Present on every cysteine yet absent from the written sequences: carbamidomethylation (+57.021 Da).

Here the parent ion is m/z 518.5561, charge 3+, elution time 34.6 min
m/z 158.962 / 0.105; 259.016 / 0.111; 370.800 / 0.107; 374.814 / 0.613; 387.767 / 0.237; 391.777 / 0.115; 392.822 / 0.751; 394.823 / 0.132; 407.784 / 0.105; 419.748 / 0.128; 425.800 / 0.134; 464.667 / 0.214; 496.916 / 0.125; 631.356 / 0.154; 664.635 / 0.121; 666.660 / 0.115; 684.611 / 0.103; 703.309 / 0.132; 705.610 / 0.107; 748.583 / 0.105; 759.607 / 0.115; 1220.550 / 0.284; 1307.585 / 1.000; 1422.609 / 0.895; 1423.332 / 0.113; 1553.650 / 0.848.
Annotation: 631.356 y5, 1220.550 y11, 1307.585 y12 +S, 1422.609 y13 +D, 1553.650 prec
Peptide call: MDSGSDNSEDVNKR [probable]
PTMs: none | Elemental formula: C58H96N20O28S | Theoretical neutral mass: 1552.6424 Da | Intensity explained: 46% | Bond coverage: 4 of 13 | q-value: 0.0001 | Protein match: Uncharacterized protein (CSP5_0703, A0A1N5TV60) | Residues: 1-14 | Organism: Cuniculiplasma divulgatum

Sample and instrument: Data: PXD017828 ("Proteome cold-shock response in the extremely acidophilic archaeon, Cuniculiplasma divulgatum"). Sample from Cuniculiplasma divulgatum. Sample conditions: strain: S5 (JCM 30642T); material: cells; medium: modified DSMZ medium 88. The peptides come from proteins digested with trypsin.